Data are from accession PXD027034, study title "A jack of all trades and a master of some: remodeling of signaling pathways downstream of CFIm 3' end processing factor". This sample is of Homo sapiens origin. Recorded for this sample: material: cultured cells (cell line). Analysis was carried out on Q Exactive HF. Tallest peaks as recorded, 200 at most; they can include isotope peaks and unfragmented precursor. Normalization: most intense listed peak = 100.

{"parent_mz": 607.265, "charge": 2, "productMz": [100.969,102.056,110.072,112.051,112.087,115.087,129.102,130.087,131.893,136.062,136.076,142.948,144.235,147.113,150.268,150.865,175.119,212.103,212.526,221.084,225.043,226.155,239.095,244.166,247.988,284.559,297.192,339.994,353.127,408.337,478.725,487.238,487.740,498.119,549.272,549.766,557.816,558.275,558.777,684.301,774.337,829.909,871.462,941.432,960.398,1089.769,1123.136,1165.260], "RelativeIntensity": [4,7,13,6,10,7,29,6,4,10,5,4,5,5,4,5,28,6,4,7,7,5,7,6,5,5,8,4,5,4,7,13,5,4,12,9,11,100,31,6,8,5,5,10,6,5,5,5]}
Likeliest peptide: unassigned